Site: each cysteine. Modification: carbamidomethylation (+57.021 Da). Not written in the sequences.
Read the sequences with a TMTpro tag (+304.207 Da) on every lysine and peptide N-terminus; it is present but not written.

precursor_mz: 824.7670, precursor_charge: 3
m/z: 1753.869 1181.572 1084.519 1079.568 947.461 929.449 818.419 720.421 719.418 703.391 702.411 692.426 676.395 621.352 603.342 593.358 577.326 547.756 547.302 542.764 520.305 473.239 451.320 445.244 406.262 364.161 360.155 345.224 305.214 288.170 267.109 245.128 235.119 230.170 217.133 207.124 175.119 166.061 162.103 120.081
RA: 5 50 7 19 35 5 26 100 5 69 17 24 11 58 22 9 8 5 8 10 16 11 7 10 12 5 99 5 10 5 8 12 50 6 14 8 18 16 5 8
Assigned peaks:
120.081,imm(F)
175.119,y1
207.124,internal-PH-CO
217.133,internal-PF-CO
235.119,internal-PH
245.128,internal-PF
267.109,internal-HE
305.214,whole tag
345.224,y3
360.155,internal-PFD
364.161,internal-PHE
406.262,b1
445.244,internal-TVPF
473.239,internal-PFDL
520.305,b2
542.764,y10 2+
547.302,y5
593.358,a3
603.342,b3-H2O
621.352,b3
692.426,a4
702.411,b4-H2O
703.391,y7
720.421,b4
818.419,y8
929.449,y9-H2O
947.461,y9
1079.568,b7
1084.519,y10
1181.572,y11
Candidate sequences:
1. TNTVPFDLVPHEDGVAMAVR	secure, 99%
Modified residues: only the fixed ones
Calculated mass: 2471.2803 Da
Precursor error: -0.5 ppm
Intensity explained: 91%
Backbone bonds with an ion: 13 of 19
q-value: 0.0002
Residues the ladder does not order: P5-D7, L8-V9, G14-V15, A16-M17, A18-V19

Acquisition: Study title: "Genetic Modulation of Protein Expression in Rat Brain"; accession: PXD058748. The sample material stems from Rattus norvegicus. Sample details: material: whole brain. Proteins were proteolysed with trypsin. How were the spectra acquired? On Orbitrap Fusion, using HCD.